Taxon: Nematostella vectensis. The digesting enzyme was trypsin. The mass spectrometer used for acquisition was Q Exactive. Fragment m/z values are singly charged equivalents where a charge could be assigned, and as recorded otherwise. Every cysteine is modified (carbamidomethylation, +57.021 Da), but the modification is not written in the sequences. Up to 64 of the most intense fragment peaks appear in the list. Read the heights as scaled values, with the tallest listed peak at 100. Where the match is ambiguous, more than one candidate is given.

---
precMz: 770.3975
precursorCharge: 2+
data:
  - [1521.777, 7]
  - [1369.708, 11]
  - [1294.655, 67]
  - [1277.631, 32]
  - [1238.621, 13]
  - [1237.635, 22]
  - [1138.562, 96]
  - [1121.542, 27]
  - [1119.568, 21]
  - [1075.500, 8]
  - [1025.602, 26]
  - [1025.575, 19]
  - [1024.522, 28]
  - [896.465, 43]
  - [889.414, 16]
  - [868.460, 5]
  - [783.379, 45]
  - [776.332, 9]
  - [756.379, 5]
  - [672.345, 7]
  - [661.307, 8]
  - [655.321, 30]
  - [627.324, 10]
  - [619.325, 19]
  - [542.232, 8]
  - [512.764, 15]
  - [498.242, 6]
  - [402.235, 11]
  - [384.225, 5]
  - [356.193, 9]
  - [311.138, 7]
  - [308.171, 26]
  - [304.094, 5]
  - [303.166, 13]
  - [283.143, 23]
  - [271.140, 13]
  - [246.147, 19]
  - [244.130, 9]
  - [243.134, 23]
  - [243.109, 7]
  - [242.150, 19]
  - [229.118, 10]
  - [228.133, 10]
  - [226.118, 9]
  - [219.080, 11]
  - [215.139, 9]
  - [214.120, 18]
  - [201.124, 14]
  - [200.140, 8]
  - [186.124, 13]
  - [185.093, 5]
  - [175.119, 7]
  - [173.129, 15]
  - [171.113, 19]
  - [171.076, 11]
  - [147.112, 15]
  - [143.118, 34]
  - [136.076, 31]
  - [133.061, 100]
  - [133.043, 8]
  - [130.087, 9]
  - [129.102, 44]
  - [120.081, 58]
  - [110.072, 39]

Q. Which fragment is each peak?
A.
133.061: y1 +N
246.147: y2 +I
303.166: y3 +G
402.235: y4 +V
542.232: b4
655.321: b5 +L
783.379: b6 +Q
896.465: b7 +L
1024.522: b8 +Q
512.764: b8²⁺
1138.562: b9 +N
1237.635: b10 +V
619.325: b10²⁺
1294.655: b11 +G
228.133: y2-H2O
229.118: y2-NH3
384.225: y4-H2O
868.460: y8-NH3
1121.542: b9-NH3
1277.631: b11-NH3
627.324: a5
143.118: internal GI-CO
171.113: internal GI
186.124: internal NV-CO
214.120: internal NV
242.150: internal LQ
243.109: internal QN
271.140: internal NVG
356.193: internal LQN
110.072: Imm-H
120.081: Imm-F

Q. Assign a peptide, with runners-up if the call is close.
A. FQEHLQLQNVGIN
Estimated confidence: high, 99%